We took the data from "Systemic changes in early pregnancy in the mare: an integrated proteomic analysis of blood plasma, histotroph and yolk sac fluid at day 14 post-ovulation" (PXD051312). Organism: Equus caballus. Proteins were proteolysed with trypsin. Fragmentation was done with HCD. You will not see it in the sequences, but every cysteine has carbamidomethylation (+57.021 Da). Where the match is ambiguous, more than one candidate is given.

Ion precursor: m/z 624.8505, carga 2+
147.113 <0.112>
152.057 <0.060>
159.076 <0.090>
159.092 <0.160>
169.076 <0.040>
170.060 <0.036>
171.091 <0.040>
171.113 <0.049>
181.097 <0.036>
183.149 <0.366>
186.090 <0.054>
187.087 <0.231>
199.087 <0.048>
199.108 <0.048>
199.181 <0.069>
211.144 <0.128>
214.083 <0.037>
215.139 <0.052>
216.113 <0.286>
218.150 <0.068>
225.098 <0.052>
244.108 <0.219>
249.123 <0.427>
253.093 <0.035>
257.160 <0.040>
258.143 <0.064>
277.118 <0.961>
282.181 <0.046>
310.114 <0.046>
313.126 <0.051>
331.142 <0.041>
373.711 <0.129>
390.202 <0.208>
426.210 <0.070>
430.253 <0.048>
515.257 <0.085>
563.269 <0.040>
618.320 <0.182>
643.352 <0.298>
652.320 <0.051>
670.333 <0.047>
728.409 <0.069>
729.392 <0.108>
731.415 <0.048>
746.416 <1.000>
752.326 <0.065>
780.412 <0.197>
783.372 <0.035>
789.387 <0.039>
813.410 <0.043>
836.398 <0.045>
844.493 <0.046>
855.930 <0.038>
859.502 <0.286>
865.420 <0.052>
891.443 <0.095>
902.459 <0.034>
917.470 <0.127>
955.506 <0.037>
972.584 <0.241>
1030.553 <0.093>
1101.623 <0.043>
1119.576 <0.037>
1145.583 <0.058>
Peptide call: FEILPTRSGTK
Assignment confidence: very strong, 99%
Competing matches: n/a
Formula: C56H93N15O17
Theoretical neutral mass: 1247.6874 Da
Mass error: -0.8 ppm
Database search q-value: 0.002
Neutral mass: 1247.686 Da
Order taken from the database: P5-T10
Interpreted peaks: 746.416: y7; 277.118: b2; 249.123: a2; 183.149: int. LP-CO; 859.502: y8; 972.584: y9; 390.202: b3; 373.711: y7^2; 211.144: int. LP; 147.113: y1; 729.392: y7-NH3; 159.076: int. GT; 728.409: y7-H2O; 171.113: int. PT-CO; 199.108: int. PT; 430.253: y8^2; 1101.623: y10; 181.097: int. PT-H2O